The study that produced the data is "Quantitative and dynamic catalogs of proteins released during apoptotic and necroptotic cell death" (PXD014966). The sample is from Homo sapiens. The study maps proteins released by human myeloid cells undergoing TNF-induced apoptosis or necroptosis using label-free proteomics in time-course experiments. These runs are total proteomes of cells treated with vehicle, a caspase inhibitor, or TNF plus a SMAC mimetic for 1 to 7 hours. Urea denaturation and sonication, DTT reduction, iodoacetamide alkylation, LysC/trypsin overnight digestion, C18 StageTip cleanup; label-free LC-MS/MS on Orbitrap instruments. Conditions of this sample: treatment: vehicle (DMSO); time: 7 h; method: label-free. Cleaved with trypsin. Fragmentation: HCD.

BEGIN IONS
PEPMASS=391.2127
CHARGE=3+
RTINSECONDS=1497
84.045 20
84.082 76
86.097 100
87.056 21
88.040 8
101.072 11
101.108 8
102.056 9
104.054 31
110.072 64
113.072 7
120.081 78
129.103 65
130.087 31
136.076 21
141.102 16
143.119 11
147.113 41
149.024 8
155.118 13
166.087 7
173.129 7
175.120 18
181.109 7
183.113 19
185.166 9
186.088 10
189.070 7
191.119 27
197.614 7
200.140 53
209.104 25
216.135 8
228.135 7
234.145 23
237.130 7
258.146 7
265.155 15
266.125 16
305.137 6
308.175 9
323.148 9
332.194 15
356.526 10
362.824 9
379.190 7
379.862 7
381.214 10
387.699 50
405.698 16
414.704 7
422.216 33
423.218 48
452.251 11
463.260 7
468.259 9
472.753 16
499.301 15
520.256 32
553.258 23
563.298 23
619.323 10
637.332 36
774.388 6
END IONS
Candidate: NLVAHGQAFSK, confident
Monoisotopic mass: 1170.6146 Da
Precursor error: +1.5 ppm
Matched intensity: 66%
Bond coverage: 8 of 10
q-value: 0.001
Protein: Armadillo repeat-containing protein 6 (ARMC6, Q6NXE6)
Species: Homo sapiens
Precursor neutral mass: 1170.616 Da
Order not shown by the fragments: N1-L2, G6-Q7
Peak labels:
86.10: imm(L/I)
120.08: imm(F)
84.08: imm(K-NH3)
129.10: y1-H2O+
110.07: imm(H)
200.14: a2+
387.70: y7++
423.22: y8++
147.11: y1+
637.33: y6+
130.09: y1-NH3+
209.10: int AH
234.15: y2+
87.06: a1+
84.05: imm(Q-NH3)
266.13: int AHG
472.75: y9++
101.07: imm(Q)
452.25: y4+
619.32: y6-H2O+
381.21: y3+
186.09: int GQ
308.18: int VAH
323.15: int HGQ
216.14: y2-H2O+
101.11: imm(K)
379.19: y7-NH3++
181.11: int AH-CO
414.70: y8-NH3++
228.14: b2+
774.39: y7+